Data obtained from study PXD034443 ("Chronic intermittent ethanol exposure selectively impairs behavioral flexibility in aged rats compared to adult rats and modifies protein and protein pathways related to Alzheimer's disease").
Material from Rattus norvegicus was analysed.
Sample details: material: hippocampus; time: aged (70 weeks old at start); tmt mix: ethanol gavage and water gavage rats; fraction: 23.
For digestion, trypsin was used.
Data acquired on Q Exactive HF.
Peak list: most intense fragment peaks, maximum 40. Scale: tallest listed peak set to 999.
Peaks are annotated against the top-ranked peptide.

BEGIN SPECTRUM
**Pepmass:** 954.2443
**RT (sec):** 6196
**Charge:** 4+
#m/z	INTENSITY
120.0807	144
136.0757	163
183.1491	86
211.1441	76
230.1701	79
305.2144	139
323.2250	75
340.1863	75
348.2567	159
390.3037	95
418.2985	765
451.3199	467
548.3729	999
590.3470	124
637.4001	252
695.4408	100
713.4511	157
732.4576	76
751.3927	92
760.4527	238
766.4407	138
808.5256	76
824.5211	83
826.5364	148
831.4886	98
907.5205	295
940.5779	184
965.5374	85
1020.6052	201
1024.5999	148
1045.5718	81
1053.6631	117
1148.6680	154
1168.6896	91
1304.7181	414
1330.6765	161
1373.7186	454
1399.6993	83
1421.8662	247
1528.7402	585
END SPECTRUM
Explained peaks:
120.0807  imm F
136.0757  imm Y
183.1491  int. PL-CO
211.1441  int. PL
305.2144  whole tag
340.1863  int. PLE
390.3037  a1
418.2985  b1
451.3199  y1
637.4001  y2
695.4408  b4-H2O
713.4511  b4
766.4407  y3
808.5256  b5-H2O
826.5364  b5
940.5779  b6
965.5374  y5
1053.6631  b7
1168.6896  b8
1304.7181  y8
Best candidate: (tmtpro)-LPPTLNLDC(cam)TEAEFDLNYVPLEAQEWK(tmtpro) - 90%
Elemental formula: C161[13C]14H267N35[15N]4O53S
Error: +0.3 ppm
Share of listed intensity explained: 46%
Cleavages seen: 11 of 26
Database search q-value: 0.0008
From protein: 3-oxoacyl-[acyl-carrier-protein] synthase, mitochondrial (Oxsm, G3V6R7)
Residues: 404-430
Residues whose order the peaks leave open: P2-T4, C9-V19, P20-E22, A23-Q24